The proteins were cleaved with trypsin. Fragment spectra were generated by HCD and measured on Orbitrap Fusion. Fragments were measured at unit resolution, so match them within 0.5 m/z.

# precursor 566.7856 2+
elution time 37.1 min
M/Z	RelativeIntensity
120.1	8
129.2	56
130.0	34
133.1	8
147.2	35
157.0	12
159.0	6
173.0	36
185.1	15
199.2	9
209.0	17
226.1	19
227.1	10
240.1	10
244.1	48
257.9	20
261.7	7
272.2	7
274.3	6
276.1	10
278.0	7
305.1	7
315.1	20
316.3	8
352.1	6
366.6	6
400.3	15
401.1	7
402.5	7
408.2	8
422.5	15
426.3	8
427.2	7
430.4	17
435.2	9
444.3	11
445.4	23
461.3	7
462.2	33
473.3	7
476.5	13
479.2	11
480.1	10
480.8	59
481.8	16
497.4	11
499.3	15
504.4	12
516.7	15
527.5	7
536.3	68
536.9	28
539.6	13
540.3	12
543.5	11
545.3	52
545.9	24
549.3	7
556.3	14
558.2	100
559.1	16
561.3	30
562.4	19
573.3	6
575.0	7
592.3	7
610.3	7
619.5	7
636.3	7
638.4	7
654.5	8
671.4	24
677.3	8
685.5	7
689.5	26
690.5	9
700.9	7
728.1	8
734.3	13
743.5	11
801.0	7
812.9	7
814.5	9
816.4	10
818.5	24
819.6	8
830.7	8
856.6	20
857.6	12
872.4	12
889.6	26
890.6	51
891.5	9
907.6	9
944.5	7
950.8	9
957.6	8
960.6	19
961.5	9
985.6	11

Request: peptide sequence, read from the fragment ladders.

With a charge of 2+, the precursor at m/z 566.7856 amounts to 1131.557 Da as a neutral molecule.

y series, read from the C-terminus, beginning at water plus a proton (19.018):
y1 147.2: +128.2 = K/Q
y2 276.1: +128.9 = E
y3 462.2: +186.1 = W
y4 561.3: +99.1 = V
y5 689.5: +128.2 = K/Q
y6 818.5: +129.0 = E
y7 889.6: +71.1 = A
y8 960.6: +71.0 = A
Last y ion to whole peptide (MH+): 172.0 = D with the terminal +57.02

The b series is read from the N-terminus and starts from a proton (1.007):
b1 173.0: +172.0 = D with the terminal +57.02
b2 244.1: +71.1 = A
b3 315.1: +71.0 = A
b? 671.4: +356.3 = a stretch of undetermined residues
Whole peptide (MH+, less water) minus the last b ion: 443.2 = a stretch of undetermined residues

The assignment is [+57.0215]-DAAEKVWEK, and calculation gives its mass as 1131.556 Da. Note that the steps do not separate K from Q.

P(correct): 90%
Peak assignments: 129.2 is y1-H2O; 147.2 is y1; 159.0 is imm W; 173.0 is b1; 226.1 is b2-H2O; 244.1 is b2; 276.1 is y2; 315.1 is b3; 426.3 is b4-H2O; 444.3 is b4 or y3-H2O; 445.4 is y7++ or y3-NH3; 462.2 is y3; 480.8 is y8++; 558.2 is prec-H2O++; 561.3 is y4; 654.5 is b6-NH3; 671.4 is b6; 689.5 is y5; 690.5 is y5 isotope; 818.5 is y6; 819.6 is y6 isotope; 889.6 is y7; 960.6 is y8; 961.5 is y8 isotope